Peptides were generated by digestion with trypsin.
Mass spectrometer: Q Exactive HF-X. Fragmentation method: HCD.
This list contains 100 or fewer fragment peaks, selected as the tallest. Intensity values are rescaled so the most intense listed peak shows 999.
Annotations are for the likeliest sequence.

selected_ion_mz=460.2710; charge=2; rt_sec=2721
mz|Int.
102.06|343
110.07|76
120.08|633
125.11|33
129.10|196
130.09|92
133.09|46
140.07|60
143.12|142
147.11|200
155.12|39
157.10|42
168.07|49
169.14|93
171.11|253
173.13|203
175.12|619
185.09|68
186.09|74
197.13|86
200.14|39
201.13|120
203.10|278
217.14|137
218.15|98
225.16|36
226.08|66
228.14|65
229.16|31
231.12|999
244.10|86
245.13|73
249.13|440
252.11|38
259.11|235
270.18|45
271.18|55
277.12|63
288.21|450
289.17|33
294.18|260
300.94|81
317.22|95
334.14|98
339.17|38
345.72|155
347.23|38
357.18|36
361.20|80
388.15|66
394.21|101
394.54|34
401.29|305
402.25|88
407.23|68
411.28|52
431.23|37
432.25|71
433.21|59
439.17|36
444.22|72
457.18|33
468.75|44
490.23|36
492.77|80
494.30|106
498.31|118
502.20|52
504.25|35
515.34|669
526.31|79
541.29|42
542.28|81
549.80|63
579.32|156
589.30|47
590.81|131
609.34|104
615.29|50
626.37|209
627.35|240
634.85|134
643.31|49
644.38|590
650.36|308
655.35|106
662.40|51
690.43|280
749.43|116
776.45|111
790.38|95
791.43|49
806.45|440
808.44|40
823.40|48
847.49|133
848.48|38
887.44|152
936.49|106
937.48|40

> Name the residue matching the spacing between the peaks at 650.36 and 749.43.
A gap of 99.07 fits valine (V), residue mass 99.07.

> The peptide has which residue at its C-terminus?
K (lysine).

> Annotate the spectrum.
y1 +K 147.11
y2 +A 218.15
y3 +V 317.22
y4 +D 432.25
y5 +F 579.32
y6 +A 650.36
y7 +V 749.43
y8 +G 806.45
b2 +IG 171.11
b3 +V 270.18
y1-H2O 129.10
y1-NH3 130.09
y2-H2O 200.14
y2-NH3 201.13
a2 143.12
immonium F 120.08

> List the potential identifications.
IGVAFDVAK (0.99)

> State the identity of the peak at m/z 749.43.
It is y7 at m/z 749.43: the last 7 residues (VAFDVAK), charge 1+.